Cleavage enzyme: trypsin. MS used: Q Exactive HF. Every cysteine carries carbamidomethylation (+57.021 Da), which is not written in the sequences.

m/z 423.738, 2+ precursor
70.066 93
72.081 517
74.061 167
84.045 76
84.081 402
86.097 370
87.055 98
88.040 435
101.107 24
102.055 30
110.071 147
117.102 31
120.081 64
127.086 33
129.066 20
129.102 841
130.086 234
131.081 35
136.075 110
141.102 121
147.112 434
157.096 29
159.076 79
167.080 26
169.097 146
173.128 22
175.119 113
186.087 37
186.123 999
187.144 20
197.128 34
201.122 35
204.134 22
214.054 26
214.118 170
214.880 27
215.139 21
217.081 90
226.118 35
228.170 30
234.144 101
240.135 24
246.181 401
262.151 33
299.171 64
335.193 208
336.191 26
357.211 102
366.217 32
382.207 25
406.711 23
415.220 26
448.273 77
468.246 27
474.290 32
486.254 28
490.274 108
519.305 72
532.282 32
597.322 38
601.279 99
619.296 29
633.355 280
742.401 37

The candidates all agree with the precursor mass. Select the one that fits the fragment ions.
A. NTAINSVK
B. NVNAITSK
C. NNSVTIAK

Pick B, NVNAITSK.

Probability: 0.99
Annotation:
72.081  imm. V
74.061  imm. T
84.081  imm. K-NH3
86.097  imm. L/I
87.055  a1
101.107  imm. K
129.102  y1-H2O
130.086  y1-NH3
147.112  y1
186.087  internal NA
186.123  a2
187.144  internal IT-CO
197.128  internal IT-H2O
214.118  b2
215.139  internal IT
234.144  y2
299.171  internal NAI
335.193  y3
415.220  precursor-NH3++
448.273  y4
519.305  y5
633.355  y6